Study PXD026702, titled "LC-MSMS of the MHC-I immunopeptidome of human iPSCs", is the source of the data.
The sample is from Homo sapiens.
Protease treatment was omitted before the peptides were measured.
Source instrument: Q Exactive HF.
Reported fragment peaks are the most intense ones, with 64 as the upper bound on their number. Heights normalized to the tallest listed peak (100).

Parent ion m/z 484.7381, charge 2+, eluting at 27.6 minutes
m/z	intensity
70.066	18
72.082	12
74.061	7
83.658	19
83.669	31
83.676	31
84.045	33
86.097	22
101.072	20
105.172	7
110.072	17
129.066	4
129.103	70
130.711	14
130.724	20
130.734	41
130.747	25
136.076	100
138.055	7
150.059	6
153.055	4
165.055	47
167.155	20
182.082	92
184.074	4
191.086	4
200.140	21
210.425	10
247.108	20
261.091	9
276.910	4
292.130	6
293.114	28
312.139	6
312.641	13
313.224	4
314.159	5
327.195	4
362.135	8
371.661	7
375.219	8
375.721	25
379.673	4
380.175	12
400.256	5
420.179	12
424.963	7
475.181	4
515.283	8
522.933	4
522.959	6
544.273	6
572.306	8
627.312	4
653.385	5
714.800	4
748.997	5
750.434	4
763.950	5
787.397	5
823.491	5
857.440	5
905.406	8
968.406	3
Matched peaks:
imm(Y)	136.076
y_1	182.082
imm(Q-NH3)	84.045
y_2-NH3	293.114
imm(L/I)	86.097
b_2	200.140
imm(Q)	101.072
b_6	572.306
b_5	515.283
y_2-H2O	292.130
b_4	400.256
b_8	787.397
b_3	313.224
Interpretation: AKISDGSQY
Posterior probability: 99%
Alternatives: none in contention
Modifications: none | Share of listed intensity explained: 36% | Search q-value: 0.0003 | From protein: Copine-9 (CPNE9, Q8IYJ1) | Species: Homo sapiens | Neutral mass: 967.462 Da | Order not shown by the fragments: A1-K2, S7-Q8